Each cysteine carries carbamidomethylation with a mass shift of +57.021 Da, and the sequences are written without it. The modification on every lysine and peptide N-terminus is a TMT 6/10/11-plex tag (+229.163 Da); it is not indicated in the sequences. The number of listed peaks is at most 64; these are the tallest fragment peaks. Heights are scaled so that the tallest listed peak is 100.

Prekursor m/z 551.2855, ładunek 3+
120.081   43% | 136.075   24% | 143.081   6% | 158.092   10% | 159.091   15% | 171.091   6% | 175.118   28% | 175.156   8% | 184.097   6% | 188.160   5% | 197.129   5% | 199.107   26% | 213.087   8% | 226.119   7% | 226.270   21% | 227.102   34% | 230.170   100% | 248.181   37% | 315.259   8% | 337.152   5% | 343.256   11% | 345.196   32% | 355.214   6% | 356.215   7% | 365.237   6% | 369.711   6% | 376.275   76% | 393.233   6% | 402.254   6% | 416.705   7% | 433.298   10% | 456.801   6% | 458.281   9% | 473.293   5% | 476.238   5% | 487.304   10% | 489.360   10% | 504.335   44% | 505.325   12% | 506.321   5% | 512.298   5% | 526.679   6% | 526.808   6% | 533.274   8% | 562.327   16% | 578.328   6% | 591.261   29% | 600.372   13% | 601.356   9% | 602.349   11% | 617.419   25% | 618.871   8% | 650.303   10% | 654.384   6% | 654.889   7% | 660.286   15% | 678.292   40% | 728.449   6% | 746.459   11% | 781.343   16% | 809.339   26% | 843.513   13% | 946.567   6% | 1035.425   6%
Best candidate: N[Deamidated]MDSMPELQK
Chance of being right: 99%
Precursor mass error: -1.0 ppm | Cleavages seen: 9 of 9
Matched peaks: 230.170 whole tag; 376.275 y1; 504.335 y2; 678.292 b4; 345.196 b1; 591.261 b3; 809.339 b5; 617.419 y3; 781.343 a5; 660.286 b4-H2O; 843.513 y5; 746.459 y4; 487.304 y2-NH3; 650.303 a4; 728.449 y4-H2O; 1035.425 b7; 476.238 b2

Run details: Species: Homo sapiens. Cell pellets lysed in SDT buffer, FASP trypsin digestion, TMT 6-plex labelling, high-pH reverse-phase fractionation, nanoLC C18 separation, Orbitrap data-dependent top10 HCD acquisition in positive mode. Sample details: strain: SaOS-2; material: osteosarcoma cells; tmt mix: MST4 overexpression and empty vector control, three replicates each. The digestion used trypsin. The fragmentation method was HCD, and the measurements were made on Orbitrap Fusion.